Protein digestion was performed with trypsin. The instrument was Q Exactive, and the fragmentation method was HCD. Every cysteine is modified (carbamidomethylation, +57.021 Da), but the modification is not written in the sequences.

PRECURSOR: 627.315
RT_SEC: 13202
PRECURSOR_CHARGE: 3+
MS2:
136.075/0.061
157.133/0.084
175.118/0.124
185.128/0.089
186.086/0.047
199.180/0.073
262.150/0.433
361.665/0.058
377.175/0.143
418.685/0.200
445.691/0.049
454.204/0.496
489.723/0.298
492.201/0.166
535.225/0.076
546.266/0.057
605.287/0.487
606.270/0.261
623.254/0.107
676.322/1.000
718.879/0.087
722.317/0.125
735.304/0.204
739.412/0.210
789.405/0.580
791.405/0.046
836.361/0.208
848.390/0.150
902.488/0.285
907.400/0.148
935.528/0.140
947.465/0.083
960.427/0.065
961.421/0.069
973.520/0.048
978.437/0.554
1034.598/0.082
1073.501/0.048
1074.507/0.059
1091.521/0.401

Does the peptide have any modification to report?
No modifications to list.

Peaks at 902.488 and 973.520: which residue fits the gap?
The gap is 71.032, which matches alanine (A), residue mass 71.037.

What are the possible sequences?
HPDSWVNAALIAIDDSR
Confidence in the match: very high, 99%

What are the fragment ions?
y1 (175.118), y2 (262.150), y3 (377.175), y4 (492.201), y5 (605.287), y6 (676.322), y7 (789.405), y8 (902.488), y9 (973.520), b5 (623.254), b6 (722.317), b6(2+) (361.665), b7 (836.361), b7(2+) (418.685), b8 (907.400), b8(2+) (454.204), b9 (978.437), b9(2+) (489.723), b10 (1091.521), b10(2+) (546.266), b8-NH3(2+) (445.691), b9-H2O (960.427), b10-H2O (1073.501), internal AL-CO (157.133), internal AL (185.128), internal NA (186.086), b10-H2O M+1 (1074.507)
Likely interfering peptide: IHFLDIPVVIEAACER (3+), giving y4 (535.225), y6 (735.304), b6 (739.412), y7 (848.390), b8 (935.528), b9 (1034.598)